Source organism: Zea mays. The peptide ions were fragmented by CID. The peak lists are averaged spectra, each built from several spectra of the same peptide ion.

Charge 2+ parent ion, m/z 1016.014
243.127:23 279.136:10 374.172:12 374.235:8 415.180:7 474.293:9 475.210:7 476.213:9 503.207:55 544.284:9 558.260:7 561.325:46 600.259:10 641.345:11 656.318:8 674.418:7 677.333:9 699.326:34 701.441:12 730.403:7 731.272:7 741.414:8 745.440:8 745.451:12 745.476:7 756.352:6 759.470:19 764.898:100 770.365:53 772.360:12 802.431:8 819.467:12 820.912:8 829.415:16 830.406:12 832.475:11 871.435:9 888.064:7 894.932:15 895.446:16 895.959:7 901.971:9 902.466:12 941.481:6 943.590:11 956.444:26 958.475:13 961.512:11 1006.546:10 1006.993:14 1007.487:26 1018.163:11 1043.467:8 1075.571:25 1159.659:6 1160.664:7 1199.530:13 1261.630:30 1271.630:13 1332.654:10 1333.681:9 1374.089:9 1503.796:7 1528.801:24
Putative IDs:
* LEMEPVAWNESALSSVLR (near certain)
Theoretical neutral mass: 2030.0143 Da
Share of listed intensity explained: 65%
Stretches of unproven order: L1-E2, S15-R18
Peak assignments: y4 at 474.293 | y5 at 561.325 | y6 at 674.418 | y7 at 745.451 | y8 at 832.475 | y9 at 961.512 | y10 at 1075.571 | y11 at 1261.630 | y12 at 1332.654 | y14 at 1528.801 | y14^2 at 764.898 | y15^2 at 829.415 | y16^2 at 894.932 | b2 at 243.127 | b3 at 374.172 | b4 at 503.207 | b5 at 600.259 | b6 at 699.326 | b7 at 770.365 | b8 at 956.444 | b10 at 1199.530 | y5-NH3 at 544.284 | y15-NH3^2 at 820.912 | a4 at 475.210 | p-H2O^2 at 1006.993 | p-NH3^2 at 1007.487 | y16^2 13C at 895.446 | y16^2 13C2 at 895.959